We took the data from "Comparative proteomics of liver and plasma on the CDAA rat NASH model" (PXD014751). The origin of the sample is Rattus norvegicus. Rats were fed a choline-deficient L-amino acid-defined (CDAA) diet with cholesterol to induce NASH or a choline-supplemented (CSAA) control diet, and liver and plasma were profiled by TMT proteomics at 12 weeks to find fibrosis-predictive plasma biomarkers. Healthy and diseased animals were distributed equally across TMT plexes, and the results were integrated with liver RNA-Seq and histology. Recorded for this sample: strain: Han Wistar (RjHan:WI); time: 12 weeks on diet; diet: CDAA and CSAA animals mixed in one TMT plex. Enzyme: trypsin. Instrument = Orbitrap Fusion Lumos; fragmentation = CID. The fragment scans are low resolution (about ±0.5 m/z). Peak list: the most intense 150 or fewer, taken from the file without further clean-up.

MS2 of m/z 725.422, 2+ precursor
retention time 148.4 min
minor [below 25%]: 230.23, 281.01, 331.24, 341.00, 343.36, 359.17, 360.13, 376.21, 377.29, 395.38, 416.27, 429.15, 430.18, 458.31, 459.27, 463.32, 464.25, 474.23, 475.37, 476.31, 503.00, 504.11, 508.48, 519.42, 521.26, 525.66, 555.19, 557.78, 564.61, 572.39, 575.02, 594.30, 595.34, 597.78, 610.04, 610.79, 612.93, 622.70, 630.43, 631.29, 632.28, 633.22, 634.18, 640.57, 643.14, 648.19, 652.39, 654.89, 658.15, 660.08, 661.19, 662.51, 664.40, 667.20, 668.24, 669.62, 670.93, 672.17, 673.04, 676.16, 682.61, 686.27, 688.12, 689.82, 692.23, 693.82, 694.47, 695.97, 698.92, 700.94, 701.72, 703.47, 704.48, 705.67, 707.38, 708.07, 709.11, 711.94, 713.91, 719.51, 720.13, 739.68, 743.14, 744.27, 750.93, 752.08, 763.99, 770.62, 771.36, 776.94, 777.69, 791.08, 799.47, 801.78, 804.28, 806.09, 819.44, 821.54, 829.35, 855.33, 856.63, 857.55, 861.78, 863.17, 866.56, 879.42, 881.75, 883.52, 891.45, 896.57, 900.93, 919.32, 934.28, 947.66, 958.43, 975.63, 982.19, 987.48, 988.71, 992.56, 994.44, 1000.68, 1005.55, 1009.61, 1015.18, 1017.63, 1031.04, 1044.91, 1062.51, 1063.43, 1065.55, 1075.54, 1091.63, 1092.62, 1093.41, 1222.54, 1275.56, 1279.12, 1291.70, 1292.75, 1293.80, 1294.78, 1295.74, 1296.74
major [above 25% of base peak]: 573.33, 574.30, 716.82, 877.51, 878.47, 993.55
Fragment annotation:
- 376.21: y1
- 463.32: y2
- 594.30: y3
- 707.38: y4
- 877.51: y6
- 992.56: y7
- 1091.63: y8
- 359.17: b1
- 458.31: b2
- 573.33: b3
- 987.48: b7
- 331.24: a1
- 430.18: a2
- 360.13: b1 13C
- 377.29: y1 13C
- 574.30: b3 13C
- 595.34: y3 13C
Peptide matches:
* (tmt)-EVN(deam)GILMSK(tmt) 0.99
Chemical formula: C58[13C]8H114N12[15N]2O19S | Monoisotopic mass: 1448.8314 Da | Intensity explained: 34% | Bond coverage: 7 of 8 | Measured neutral mass: 1448.829 Da | Residues whose order the peaks leave open: G4-I5